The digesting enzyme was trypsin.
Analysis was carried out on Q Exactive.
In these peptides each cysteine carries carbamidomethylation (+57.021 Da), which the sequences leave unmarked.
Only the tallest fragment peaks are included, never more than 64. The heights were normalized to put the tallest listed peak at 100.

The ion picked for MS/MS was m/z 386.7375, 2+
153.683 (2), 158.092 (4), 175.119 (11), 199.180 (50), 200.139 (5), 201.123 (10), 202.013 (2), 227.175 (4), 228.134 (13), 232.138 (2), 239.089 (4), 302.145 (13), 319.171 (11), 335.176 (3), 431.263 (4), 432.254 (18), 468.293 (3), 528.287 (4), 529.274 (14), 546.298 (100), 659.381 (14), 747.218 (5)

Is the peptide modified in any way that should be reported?
None.

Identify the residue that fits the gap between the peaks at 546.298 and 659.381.
The spacing of 113.083 matches leucine or isoleucine (L/I), whose residue mass is 113.084.

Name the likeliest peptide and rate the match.
LINLSGR
How sure: high, 99%

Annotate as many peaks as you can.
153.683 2 ?
158.092 4 y1-NH3
175.119 11 y1
199.180 50 a2
200.139 5 int. IN-CO
201.123 10 int. LS
202.013 2 ?
227.175 4 b2
228.134 13 int. IN
232.138 2 y2
239.089 4 ?
302.145 13 y3-NH3
319.171 11 y3
335.176 3 ?
431.263 4 ?
432.254 18 y4
468.293 3 ?
528.287 4 y5-H2O
529.274 14 y5-NH3
546.298 100 y5
659.381 14 y6
747.218 5 ?

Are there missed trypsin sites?
Zero missed sites.

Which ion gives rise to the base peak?
m/z: 546.298 | Ion: y5 | Description: the last 5 residues (NLSGR), charge 1+

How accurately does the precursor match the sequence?
We calculate m/z 386.7374, so the error is +0.2 ppm.